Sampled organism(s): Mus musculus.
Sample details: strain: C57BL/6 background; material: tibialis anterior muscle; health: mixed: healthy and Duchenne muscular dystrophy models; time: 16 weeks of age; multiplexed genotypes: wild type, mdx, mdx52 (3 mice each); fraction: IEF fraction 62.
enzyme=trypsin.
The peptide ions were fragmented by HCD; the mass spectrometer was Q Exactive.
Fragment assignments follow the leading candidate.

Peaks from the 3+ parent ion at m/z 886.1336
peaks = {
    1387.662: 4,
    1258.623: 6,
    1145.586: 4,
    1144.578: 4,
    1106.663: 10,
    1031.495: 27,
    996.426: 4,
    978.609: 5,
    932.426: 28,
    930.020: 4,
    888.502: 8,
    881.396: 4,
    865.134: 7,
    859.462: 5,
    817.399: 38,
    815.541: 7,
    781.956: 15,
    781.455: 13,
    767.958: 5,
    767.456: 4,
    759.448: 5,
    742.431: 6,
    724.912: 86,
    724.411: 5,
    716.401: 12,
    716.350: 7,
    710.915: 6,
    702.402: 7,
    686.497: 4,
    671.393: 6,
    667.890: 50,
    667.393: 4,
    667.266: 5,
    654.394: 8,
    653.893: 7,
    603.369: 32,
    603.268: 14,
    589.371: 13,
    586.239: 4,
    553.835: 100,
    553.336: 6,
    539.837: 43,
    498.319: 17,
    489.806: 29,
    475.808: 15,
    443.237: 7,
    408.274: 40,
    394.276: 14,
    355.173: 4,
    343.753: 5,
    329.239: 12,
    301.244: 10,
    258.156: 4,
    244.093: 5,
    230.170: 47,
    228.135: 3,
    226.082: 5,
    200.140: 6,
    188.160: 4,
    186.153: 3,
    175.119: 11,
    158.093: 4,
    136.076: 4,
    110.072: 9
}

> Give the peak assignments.
immonium Y = 136.08, y1-NH3 = 158.09, y1 = 175.12, QV-CO internal = 200.14, EN-H2O internal = 226.08, QV internal = 228.14, cleaved tag = 230.17, EN internal = 244.09, y2-CH4SO = 258.16, a1 = 301.24, b1 = 329.24, b2++ = 343.75, b3++ = 408.27, y4-CH4SO = 443.24, b4++ = 489.81, b5++ = 553.84, y5-CH4SO = 603.27, b6++ = 603.37, y5 = 667.27, b7++ = 667.89, b2 = 686.50, y6-CH4SO = 716.35, b8-NH3++ = 716.40, b8++ = 724.91, b9++ = 781.46, b9++ isotope = 781.96, b3 = 815.54, y7-CH4SO = 817.40, y7 = 881.40, b11++ = 888.50, b12-H2O++ = 930.02, y8-CH4SO = 932.43, b4 = 978.61, y8 = 996.43, y9-CH4SO = 1031.50, b5 = 1106.66, y10-CH4SO = 1144.58, y10-CH4SO isotope = 1145.59, y11-CH4SO = 1258.62, y12-CH4SO = 1387.66

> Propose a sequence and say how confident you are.
[+229.1629]-VK[+229.1629]EYQVENIVDTLC[+57.0215]ANM[+15.9949]R (confidence 99%)

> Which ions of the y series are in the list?
y1, y5, y7 and y8.